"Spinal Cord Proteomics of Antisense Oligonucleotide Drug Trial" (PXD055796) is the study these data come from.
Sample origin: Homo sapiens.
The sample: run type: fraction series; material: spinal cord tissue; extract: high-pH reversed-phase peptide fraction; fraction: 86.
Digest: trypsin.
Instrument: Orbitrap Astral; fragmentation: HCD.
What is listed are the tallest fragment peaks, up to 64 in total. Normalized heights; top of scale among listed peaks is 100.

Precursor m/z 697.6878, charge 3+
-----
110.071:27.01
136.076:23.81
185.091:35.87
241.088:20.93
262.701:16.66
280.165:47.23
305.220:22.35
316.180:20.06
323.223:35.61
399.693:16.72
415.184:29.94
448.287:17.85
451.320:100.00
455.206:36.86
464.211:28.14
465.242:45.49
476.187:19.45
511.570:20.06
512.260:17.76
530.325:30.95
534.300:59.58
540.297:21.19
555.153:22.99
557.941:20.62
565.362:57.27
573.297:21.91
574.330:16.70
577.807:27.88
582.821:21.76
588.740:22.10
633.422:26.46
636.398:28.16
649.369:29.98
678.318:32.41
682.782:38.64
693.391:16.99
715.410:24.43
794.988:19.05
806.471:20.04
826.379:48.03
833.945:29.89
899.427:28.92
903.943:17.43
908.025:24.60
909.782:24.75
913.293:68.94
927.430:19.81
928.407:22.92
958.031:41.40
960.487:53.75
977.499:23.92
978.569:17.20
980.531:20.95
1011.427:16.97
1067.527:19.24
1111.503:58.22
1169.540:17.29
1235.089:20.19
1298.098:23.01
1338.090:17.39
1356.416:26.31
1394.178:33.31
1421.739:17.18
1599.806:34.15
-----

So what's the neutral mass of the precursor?
Taking the proton mass 1.00728 off the m/z and then multiplying by 3 gives 2090.042 Da.

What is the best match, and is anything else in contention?
(+304.21)-C(+57.02)METTPSLAC(+57.02)ANK(+304.21)
Confidence in the match: confident

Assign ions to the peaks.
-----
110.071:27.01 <?>
136.076:23.81 <?>
185.091:35.87 <?>
241.088:20.93 <?>
262.701:16.66 <?>
280.165:47.23 <?>
305.220:22.35 <?>
316.180:20.06 <?>
323.223:35.61 <?>
399.693:16.72 <?>
415.184:29.94 <?>
448.287:17.85 <?>
451.320:100.00 <y1>
455.206:36.86 <?>
464.211:28.14 <?>
465.242:45.49 <b1>
476.187:19.45 <?>
511.570:20.06 <?>
512.260:17.76 <?>
530.325:30.95 <?>
534.300:59.58 <y7++>
540.297:21.19 <?>
555.153:22.99 <?>
557.941:20.62 <?>
565.362:57.27 <y2>
573.297:21.91 <?>
574.330:16.70 <?>
577.807:27.88 <?>
582.821:21.76 <y8++>
588.740:22.10 <?>
633.422:26.46 <?>
636.398:28.16 <y3>
649.369:29.98 <?>
678.318:32.41 <?>
682.782:38.64 <?>
693.391:16.99 <?>
715.410:24.43 <?>
794.988:19.05 <?>
806.471:20.04 <?>
826.379:48.03 <b4>
833.945:29.89 <?>
899.427:28.92 <a5>
903.943:17.43 <?>
908.025:24.60 <?>
909.782:24.75 <?>
913.293:68.94 <?>
927.430:19.81 <b5>
928.407:22.92 <?>
958.031:41.40 <?>
960.487:53.75 <?>
977.499:23.92 <?>
978.569:17.20 <?>
980.531:20.95 <?>
1011.427:16.97 <?>
1067.527:19.24 <?>
1111.503:58.22 <b7>
1169.540:17.29 <?>
1235.089:20.19 <?>
1298.098:23.01 <?>
1338.090:17.39 <?>
1356.416:26.31 <?>
1394.178:33.31 <?>
1421.739:17.18 <?>
1599.806:34.15 <?>
-----